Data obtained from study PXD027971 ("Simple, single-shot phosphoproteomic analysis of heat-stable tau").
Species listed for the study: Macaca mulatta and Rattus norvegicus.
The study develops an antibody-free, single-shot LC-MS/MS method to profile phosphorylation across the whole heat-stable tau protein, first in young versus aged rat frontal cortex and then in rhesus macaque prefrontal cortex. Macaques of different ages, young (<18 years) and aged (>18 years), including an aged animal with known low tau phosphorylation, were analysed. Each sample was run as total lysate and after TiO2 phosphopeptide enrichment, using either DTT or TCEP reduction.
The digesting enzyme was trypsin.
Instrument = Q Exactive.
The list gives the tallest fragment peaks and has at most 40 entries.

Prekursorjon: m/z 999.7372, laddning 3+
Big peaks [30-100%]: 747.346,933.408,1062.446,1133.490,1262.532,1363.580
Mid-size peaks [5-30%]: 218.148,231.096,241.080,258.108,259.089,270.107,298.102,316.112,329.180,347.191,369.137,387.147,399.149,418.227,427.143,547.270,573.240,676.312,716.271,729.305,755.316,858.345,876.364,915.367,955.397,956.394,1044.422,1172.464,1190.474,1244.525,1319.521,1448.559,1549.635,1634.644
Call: EGSSEKEEGEQEEGETEAEGEAEEAEAK
Match confidence: 75%
Runners-up: something unlisted [25%]
Assignments: {"218.148": "y2", "231.096": "int. ET", "241.080": "int. EE-H2O", "258.108": "int. EQ", "259.089": "int. EE", "298.102": "int. EEG-H2O", "316.112": "int. EEG", "329.180": "y3-H2O", "347.191": "y3", "369.137": "int. EQE-H2O", "387.147": "int. EQE", "418.227": "y4", "547.270": "y5", "676.312": "y6", "716.271": "b13-NH3++", "729.305": "b7-H2O", "747.346": "y7", "858.345": "b8-H2O", "915.367": "b9-H2O", "933.408": "y9", "1062.446": "y10", "1133.490": "y11", "1172.464": "b11-H2O", "1190.474": "b11", "1244.525": "y12-H2O", "1262.532": "y12", "1319.521": "b12", "1363.580": "y13", "1448.559": "b13", "1549.635": "y15"}